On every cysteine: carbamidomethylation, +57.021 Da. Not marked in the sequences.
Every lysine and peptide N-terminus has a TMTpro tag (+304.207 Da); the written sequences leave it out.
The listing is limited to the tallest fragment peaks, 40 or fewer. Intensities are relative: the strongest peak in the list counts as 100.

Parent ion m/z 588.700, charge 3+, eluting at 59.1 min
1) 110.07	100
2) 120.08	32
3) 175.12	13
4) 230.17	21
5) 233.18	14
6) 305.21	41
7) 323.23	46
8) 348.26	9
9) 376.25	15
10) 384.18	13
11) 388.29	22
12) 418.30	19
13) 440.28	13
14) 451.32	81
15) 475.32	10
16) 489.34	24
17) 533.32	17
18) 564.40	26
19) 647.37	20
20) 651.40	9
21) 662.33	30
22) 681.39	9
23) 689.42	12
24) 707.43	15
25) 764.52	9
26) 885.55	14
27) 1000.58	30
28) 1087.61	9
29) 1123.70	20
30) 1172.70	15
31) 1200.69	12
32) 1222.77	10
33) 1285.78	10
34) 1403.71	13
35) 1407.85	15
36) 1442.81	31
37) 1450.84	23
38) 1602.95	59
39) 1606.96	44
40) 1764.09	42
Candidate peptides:
- IRPVDDSLLK	high, 99%
Elemental formula: C67[13C]14H140N16[15N]4O22 | Calculated monoisotopic mass: 1763.0802 Da | Bonds covered: 6 of 9 | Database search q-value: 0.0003
Interpreted peaks:
1) 110.07	100 <unknown>
2) 120.08	32 <unknown>
3) 175.12	13 <unknown>
4) 230.17	21 <unknown>
5) 233.18	14 <unknown>
6) 305.21	41 <tag ion>
7) 323.23	46 <unknown>
8) 348.26	9 <unknown>
9) 376.25	15 <unknown>
10) 384.18	13 <unknown>
11) 388.29	22 <unknown>
12) 418.30	19 <b1>
13) 440.28	13 <unknown>
14) 451.32	81 <y1>
15) 475.32	10 <unknown>
16) 489.34	24 <unknown>
17) 533.32	17 <unknown>
18) 564.40	26 <y2>
19) 647.37	20 <unknown>
20) 651.40	9 <unknown>
21) 662.33	30 <unknown>
22) 681.39	9 <unknown>
23) 689.42	12 <unknown>
24) 707.43	15 <unknown>
25) 764.52	9 <y4>
26) 885.55	14 <b5>
27) 1000.58	30 <b6>
28) 1087.61	9 <b7>
29) 1123.70	20 <unknown>
30) 1172.70	15 <a8>
31) 1200.69	12 <b8>
32) 1222.77	10 <unknown>
33) 1285.78	10 <unknown>
34) 1403.71	13 <unknown>
35) 1407.85	15 <unknown>
36) 1442.81	31 <unknown>
37) 1450.84	23 <unknown>
38) 1602.95	59 <unknown>
39) 1606.96	44 <unknown>
40) 1764.09	42 <precursor>

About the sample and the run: The sample was prepared from Rattus norvegicus. Conditions of this sample: material: hippocampus; time: aged (70 weeks old at start); tmt mix: ethanol gavage and water gavage rats; fraction: 8. Protease: trypsin. Acquisition was done on Q Exactive HF.